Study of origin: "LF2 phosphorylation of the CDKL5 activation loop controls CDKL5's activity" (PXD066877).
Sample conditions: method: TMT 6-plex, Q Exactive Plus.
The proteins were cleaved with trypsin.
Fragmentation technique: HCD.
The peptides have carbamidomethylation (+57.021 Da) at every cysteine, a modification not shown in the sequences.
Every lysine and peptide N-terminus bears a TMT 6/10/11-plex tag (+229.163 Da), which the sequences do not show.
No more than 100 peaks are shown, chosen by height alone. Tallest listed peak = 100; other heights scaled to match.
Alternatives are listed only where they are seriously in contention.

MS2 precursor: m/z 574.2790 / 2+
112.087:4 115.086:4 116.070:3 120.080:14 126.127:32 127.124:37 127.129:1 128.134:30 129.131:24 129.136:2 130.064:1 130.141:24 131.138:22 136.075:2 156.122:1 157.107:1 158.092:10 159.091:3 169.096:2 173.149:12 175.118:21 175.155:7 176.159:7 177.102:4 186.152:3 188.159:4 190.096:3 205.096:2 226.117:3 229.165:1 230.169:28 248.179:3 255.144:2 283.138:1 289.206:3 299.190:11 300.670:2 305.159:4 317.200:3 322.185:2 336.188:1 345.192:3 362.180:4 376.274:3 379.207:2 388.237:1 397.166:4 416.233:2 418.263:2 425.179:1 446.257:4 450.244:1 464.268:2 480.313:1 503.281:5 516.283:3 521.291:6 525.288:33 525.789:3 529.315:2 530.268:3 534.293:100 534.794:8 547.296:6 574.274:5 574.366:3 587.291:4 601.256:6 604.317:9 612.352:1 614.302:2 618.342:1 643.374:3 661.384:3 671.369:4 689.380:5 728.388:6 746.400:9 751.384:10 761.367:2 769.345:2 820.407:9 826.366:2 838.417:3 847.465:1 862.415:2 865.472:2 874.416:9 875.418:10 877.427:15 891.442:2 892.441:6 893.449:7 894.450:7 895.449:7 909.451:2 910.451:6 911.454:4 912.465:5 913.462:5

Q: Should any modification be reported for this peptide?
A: Yes, modified as follows: phosphorylation on S1.

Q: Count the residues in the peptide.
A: The peptide has 8 residues.

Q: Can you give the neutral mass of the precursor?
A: First m/z − 1.00728, then × 2: 1146.543 Da.

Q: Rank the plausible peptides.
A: S[Phospho]FGPAGFR (99%)

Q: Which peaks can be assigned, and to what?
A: y1 175.118, y2 322.185, y3 379.207, y4 450.244, y5 547.296, y6 604.317, y7 751.384, b1 397.166, b3 601.256, b5 769.345, b6 826.366, y1-H2O 157.107, y1-NH3 158.092, y2-NH3 305.159, y3-NH3 362.180, y5-NH3 530.268, y6-NH3 587.291, b2-H3PO4 446.257, b3-H3PO4 503.281, b5-H3PO4 671.369, b6-H3PO4 728.388, parent-H3PO4^2 525.288, parent^2 574.274, int(GPA) 226.117, int(GPAG) 283.138, Imm-R-NH3 112.087, Imm-F 120.080, cleaved tag 230.169, reporter ion 126.127, reporter ion 127.124, reporter ion 127.129, reporter ion 128.134, reporter ion 129.131, reporter ion 129.136, reporter ion 130.141, reporter ion 131.138, parent-H3PO4^2 13C 525.789